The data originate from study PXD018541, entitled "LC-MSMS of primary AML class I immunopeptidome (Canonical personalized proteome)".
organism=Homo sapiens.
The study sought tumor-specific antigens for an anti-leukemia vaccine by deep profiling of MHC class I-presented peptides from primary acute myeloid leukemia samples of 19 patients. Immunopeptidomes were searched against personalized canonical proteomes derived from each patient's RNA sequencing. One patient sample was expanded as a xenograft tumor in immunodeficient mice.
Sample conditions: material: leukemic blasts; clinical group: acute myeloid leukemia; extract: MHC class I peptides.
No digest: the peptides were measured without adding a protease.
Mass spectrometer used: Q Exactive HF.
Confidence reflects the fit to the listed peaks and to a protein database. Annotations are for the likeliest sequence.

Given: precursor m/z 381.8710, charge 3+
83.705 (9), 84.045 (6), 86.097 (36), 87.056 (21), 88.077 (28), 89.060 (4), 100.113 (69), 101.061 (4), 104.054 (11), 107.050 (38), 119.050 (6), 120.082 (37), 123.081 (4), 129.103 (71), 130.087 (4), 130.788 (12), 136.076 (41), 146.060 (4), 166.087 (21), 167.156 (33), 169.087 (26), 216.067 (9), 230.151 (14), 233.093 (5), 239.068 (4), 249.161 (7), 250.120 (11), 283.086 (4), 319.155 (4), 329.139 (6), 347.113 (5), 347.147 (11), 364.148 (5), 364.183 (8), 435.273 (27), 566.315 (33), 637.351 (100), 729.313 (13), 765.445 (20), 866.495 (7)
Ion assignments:
166.09	y(1)
435.27	y(3)
566.32	y(4)
637.35	y(5)
765.45	y(6)
866.50	y(7)
87.06	a(1)
250.12	a(2)
230.15	int TK
86.10	imm L/I
104.05	imm M
120.08	imm F
136.08	imm Y
Call: NYTKAMRLF - near certain
Modifications: none
Chemical formula: C52H82N14O13S
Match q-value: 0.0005
Protein match: Acireductone dioxygenase (ADI1, Q9BV57)
Protein positions: 141-149
Measured neutral mass: 1142.591 Da